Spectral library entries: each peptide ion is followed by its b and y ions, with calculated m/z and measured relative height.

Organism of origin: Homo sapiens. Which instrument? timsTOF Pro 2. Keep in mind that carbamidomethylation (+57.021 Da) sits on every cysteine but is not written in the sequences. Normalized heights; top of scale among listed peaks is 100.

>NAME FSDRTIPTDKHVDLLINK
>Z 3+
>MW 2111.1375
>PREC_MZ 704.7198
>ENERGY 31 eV
    374.24=60.6 "y3"
    476.28=41.5 "y8^2+"
    540.33=100.0 "y9^2+"
    600.41=33.5 "y5"
    649.83=36.9 "b11^2+"
    699.36=58.9 "b12^2+"
    715.43=13.6 "y6"
    720.37=37.7 "b6"
    813.42=42.8 "b14^2+"
    814.50=28.4 "y7"
    869.96=39.8 "b15^2+"
    926.50=29.2 "b16^2+"
    1033.49=36.5 "b9"
END

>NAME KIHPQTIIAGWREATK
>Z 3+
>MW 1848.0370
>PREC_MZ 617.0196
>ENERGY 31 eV
    242.19=29.8 "b2"
    302.68=27.5 "b5^2+"
    319.20=15.9 "y3"
    353.21=21.4 "b6^2+"
    379.25=14.5 "b3"
    409.75=24.1 "b7^2+"
    424.22=13.4 "y7^2+"
    459.74=28.1 "y8^2+"
    466.29=18.9 "b8^2+"
    501.81=29.6 "b9^2+"
    516.29=16.8 "y9^2+"
    572.83=18.0 "y10^2+"
    604.34=17.4 "y5"
    604.36=22.9 "b5"
    687.38=12.8 "y12^2+"
    705.40=9.9 "b6"
    735.91=100.0 "y13^2+"
    765.93=17.2 "b13^2+"
    790.42=17.4 "y6"
    801.45=27.0 "b14^2+"
    804.44=41.9 "y14^2+"
    818.49=28.5 "b7"
    847.44=22.8 "y7"
    851.97=14.7 "b15^2+"
    860.98=25.0 "y15^2+"
    918.48=27.3 "y8"
    931.57=13.0 "b8"
    1031.56=18.2 "y9"
    1059.63=25.4 "b10"
    1144.65=10.3 "y10"
    1245.69=14.3 "y11"
    1470.81=7.3 "y13"
END

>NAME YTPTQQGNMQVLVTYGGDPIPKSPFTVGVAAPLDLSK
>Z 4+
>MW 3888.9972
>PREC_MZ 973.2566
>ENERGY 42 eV
    347.23=62.1 "y3"
    463.22=72.2 "b4"
    535.32=62.1 "y11^2+"
    575.34=59.8 "y5"
    585.84=62.7 "y12^2+"
    591.28=16.6 "b5"
    672.39=100.0 "y6"
    707.90=50.9 "y14^2+"
    719.34=45.6 "b6"
    743.43=48.5 "y7"
    814.47=40.2 "y8"
    815.46=55.0 "y16^2+"
    913.54=54.4 "y9"
    969.06=69.8 "y19^2+"
    970.56=65.7 "y10"
    1026.57=51.5 "y20^2+"
    1055.08=59.8 "y21^2+"
    1069.63=21.3 "y11"
    1083.59=37.9 "y22^2+"
    1149.50=36.7 "b10"
    1165.13=52.1 "y23^2+"
    1215.65=54.4 "y24^2+"
    1238.61=57.4 "b23^2+"
    1248.57=34.3 "b11"
    1265.18=59.8 "y25^2+"
    1360.67=53.9 "b25^2+"
    1361.65=5.3 "b12"
    1411.20=52.7 "b26^2+"
    1460.72=30.8 "b13"
    1460.73=72.2 "b27^2+"
    1557.83=56.8 "y30^2+"
    1561.77=42.0 "b14"
END

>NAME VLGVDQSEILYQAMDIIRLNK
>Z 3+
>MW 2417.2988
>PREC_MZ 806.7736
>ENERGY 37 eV
    213.16=35.7 "b2"
    270.18=25.4 "b3"
    369.25=28.8 "b4"
    374.24=36.3 "y3"
    484.28=28.8 "b5"
    501.79=31.1 "y8^2+"
    530.34=29.1 "y4"
    601.34=17.5 "y10^2+"
    643.42=2.6 "y5"
    682.87=26.0 "y11^2+"
    699.37=8.0 "b7"
    739.41=33.2 "y12^2+"
    756.51=22.4 "y6"
    795.96=25.2 "y13^2+"
    828.41=24.2 "b8"
    860.48=21.6 "y14^2+"
    871.54=16.2 "y7"
    903.99=39.3 "y15^2+"
    941.49=23.1 "b9"
    968.02=32.9 "y16^2+"
    1002.58=38.5 "y8"
    1025.54=53.5 "y17^2+"
    1054.58=14.6 "b10"
    1073.61=25.2 "y9"
    1075.07=44.2 "y18^2+"
    1103.58=100.0 "y19^2+"
    1160.12=21.1 "y20^2+"
    1201.67=16.2 "y10"
    1217.64=11.1 "b11"
    1364.74=16.2 "y11"
    1477.82=20.3 "y12"
    1590.90=10.0 "y13"
END